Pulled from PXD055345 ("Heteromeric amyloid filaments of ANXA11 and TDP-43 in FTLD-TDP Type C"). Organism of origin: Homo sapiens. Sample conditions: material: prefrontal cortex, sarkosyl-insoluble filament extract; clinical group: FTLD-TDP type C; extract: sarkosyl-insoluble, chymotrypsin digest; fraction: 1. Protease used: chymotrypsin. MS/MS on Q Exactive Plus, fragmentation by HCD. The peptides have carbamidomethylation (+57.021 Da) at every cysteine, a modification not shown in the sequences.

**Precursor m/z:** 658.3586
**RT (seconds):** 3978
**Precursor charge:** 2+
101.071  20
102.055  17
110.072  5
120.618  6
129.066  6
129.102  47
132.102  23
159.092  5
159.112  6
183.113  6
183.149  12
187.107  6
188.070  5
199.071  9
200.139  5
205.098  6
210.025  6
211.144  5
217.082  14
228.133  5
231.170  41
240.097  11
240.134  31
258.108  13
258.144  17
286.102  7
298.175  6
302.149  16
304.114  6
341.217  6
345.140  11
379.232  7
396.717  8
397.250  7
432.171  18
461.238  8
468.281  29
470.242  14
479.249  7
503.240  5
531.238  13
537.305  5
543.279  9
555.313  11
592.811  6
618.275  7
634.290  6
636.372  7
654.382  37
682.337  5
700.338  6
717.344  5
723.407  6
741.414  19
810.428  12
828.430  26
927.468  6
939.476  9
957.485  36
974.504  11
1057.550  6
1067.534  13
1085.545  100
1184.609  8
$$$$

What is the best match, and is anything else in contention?
KEPISVSSEQVL - 99%

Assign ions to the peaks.
1085.545 is b10; 231.170 is y2; 654.382 is b6; 957.485 is b9; 240.134 is b2-18; 468.281 is b4; 132.102 is y1; 101.071 is immonium Q; 741.414 is b7; 432.171 is int. SSEQ; 102.055 is immonium E; 258.144 is b2; 217.082 is int. SE; 470.242 is b9-18^2; 1067.534 is b10-18; 258.108 is int. EQ; 810.428 is b8-18; 183.149 is int. PI-28; 240.097 is int. EQ-18; 555.313 is b5; 345.140 is int. SEQ; 199.071 is int. SE-18; 939.476 is b9-18; 543.279 is b10^2; 1184.609 is b11; 636.372 is b6-18; 286.102 is int. SSE-18; 479.249 is b9^2; 341.217 is y3-18; 304.114 is int. SSE; 723.407 is b7-18; 592.811 is b11^2; 159.112 is int. SV-28; 298.175 is int. PIS; 1057.550 is a10; 187.107 is int. SV; 211.144 is int. PI; 228.133 is int. QV; 537.305 is b5-18; 200.139 is int. QV-28

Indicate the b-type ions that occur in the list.
b2, b4, b5, b6, b7, b9, b10 and b11.

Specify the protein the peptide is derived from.
Carbonic anhydrase 2 (CA2, P00918), residues 212 to 223.